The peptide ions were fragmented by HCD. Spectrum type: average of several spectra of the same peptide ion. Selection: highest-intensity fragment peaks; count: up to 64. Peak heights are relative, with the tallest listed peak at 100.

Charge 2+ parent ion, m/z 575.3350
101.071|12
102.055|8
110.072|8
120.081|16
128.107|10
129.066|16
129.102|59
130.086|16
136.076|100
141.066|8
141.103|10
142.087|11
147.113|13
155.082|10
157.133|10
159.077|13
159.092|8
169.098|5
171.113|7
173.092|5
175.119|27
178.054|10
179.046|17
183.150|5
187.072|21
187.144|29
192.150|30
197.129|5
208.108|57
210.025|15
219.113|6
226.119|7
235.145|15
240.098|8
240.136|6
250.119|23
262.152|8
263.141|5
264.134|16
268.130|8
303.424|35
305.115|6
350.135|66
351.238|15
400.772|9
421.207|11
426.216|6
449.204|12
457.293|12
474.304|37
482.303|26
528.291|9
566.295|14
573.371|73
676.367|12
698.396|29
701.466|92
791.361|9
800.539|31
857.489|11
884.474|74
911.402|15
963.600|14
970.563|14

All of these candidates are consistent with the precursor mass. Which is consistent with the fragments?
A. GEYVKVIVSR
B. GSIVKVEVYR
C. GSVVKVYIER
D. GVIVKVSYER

Option A: GEYVKVIVSR.

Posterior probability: 99%
Labelled peaks:
- y1, 175.119
- y2, 262.152
- y4, 474.304
- y5, 573.371
- y6, 701.466
- y6(2+), 351.238
- y7, 800.539
- y7(2+), 400.772
- y8, 963.600
- y8(2+), 482.303
- b2, 187.072
- b3, 350.135
- b4, 449.204
- b6, 676.367
- a2, 159.077
- a4, 421.207
- internal YV-CO, 235.145
- internal YV, 263.141
- imm(E), 102.055
- imm(Y), 136.076